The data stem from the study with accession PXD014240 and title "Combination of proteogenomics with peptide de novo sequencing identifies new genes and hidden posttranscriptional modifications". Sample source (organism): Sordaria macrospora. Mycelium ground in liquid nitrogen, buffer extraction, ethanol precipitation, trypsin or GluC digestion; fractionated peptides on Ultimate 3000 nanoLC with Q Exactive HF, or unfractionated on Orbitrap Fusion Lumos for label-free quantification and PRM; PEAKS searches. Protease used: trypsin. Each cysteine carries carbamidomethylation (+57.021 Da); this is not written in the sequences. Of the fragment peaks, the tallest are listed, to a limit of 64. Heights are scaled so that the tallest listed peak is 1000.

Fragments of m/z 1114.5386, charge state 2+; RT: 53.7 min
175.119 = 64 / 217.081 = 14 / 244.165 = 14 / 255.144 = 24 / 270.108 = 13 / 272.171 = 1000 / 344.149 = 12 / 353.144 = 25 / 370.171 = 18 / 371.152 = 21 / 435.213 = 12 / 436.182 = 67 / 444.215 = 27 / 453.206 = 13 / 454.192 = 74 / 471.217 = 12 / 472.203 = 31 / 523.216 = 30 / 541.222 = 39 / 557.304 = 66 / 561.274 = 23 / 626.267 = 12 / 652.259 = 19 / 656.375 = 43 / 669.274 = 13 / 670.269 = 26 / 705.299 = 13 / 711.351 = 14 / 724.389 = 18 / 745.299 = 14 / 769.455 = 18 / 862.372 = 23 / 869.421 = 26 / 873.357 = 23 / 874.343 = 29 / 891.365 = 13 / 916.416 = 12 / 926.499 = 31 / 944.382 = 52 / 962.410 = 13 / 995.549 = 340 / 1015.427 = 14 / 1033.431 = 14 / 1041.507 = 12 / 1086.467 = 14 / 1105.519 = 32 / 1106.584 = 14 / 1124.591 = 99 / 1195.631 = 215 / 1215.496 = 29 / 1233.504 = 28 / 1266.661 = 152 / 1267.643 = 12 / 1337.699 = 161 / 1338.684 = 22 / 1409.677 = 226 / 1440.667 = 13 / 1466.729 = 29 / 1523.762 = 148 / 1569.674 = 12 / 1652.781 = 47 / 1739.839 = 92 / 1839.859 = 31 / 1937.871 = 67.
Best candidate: QGTTTSEGEAAAEPELVLGDPR, 99%
Modified residues: none; Share of listed intensity explained: 77%; Protein: Uncharacterized protein (SMACR_07956, A0A8S8ZUN1); Protein positions: 158-179; Stretches of unproven order: Q1-T5, P14-E15, G19-D20
Identified fragments:
175.119 = 64 y1 / 217.081 = 14 internal SE / 244.165 = 14 ? / 255.144 = 24 y2-NH3 / 270.108 = 13 b3-NH3 / 272.171 = 1000 y2 / 344.149 = 12 ? / 353.144 = 25 ? / 370.171 = 18 b4-H2O / 371.152 = 21 b4-NH3 / 435.213 = 12 ? / 436.182 = 67 ? / 444.215 = 27 y4 / 453.206 = 13 ? / 454.192 = 74 ? / 471.217 = 12 b5-H2O / 472.203 = 31 b5-NH3 / 523.216 = 30 ? / 541.222 = 39 ? / 557.304 = 66 y5 / 561.274 = 23 ? / 626.267 = 12 ? / 652.259 = 19 ? / 656.375 = 43 y6 / 669.274 = 13 ? / 670.269 = 26 ? / 705.299 = 13 b7 / 711.351 = 14 ? / 724.389 = 18 ? / 745.299 = 14 b8-NH3 / 769.455 = 18 y7 / 862.372 = 23 ? / 869.421 = 26 ? / 873.357 = 23 b9-H2O / 874.343 = 29 b9-NH3 / 891.365 = 13 b9 / 916.416 = 12 ? / 926.499 = 31 ? / 944.382 = 52 b10-H2O / 962.410 = 13 b10 / 995.549 = 340 y9 / 1015.427 = 14 b11-H2O / 1033.431 = 14 b11 / 1041.507 = 12 y21-H2O^2 / 1086.467 = 14 b12-H2O / 1105.519 = 32 precursor-H2O^2 / 1106.584 = 14 y10-H2O / 1124.591 = 99 y10 / 1195.631 = 215 y11 / 1215.496 = 29 b13-H2O / 1233.504 = 28 b13 / 1266.661 = 152 y12 / 1267.643 = 12 ? / 1337.699 = 161 y13 / 1338.684 = 22 ? / 1409.677 = 226 ? / 1440.667 = 13 ? / 1466.729 = 29 y14 / 1523.762 = 148 y15 / 1569.674 = 12 ? / 1652.781 = 47 y16 / 1739.839 = 92 y17 / 1839.859 = 31 ? / 1937.871 = 67 ?.